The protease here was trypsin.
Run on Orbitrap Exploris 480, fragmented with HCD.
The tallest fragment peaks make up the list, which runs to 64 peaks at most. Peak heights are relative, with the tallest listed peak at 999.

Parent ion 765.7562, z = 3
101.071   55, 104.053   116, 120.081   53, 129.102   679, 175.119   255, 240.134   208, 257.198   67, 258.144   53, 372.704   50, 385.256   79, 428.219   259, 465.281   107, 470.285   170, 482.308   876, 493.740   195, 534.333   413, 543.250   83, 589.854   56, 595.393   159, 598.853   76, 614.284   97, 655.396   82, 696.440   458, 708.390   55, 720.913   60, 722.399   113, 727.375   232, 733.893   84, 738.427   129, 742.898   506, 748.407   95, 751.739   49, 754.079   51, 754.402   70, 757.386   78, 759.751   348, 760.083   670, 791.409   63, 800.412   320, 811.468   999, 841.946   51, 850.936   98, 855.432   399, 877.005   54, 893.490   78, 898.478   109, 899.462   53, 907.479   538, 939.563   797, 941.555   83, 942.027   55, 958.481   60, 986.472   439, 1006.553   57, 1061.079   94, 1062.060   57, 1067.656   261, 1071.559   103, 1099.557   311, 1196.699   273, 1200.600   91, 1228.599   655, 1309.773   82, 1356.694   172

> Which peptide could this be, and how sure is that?
AGREEALQMLEKKDTLPPIR
Probability: 99%

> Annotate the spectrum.
a2 at 101.071, imm(M) at 104.053, y1 at 175.119, int(EK-H2O) at 240.134, int(KK) at 257.198, int(EK) at 258.144, y3 at 385.256, b8^2 at 428.219, y4-NH3 at 465.281, y8^2 at 470.285, y4 at 482.308, b9^2 at 493.740, y9^2 at 534.333, b5 at 543.250, y10-H2O^2 at 589.854, y5 at 595.393, y10^2 at 598.853, b6 at 614.284, y11^2 at 655.396, y6 at 696.440, y12^2 at 720.913, b7 at 727.375, b13-H2O^2 at 733.893, b13^2 at 742.898, precursor-H2O^3 at 759.751, precursor-NH3^3 at 760.083, b14-H2O^2 at 791.409, b14^2 at 800.412, y7 at 811.468, b15^2 at 850.936, b8 at 855.432, y15^2 at 877.005, b16-H2O^2 at 898.478, b16^2 at 907.479, y8 at 939.563, a9 at 958.481, b9 at 986.472, b19^2 at 1061.079, y9 at 1067.656, a10 at 1071.559, b10 at 1099.557, y10 at 1196.699, a11 at 1200.600, b11 at 1228.599, y11 at 1309.773, b12 at 1356.694

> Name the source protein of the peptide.
Thioredoxin domain (Amuc_1841, B2UN47), residues 240 to 259.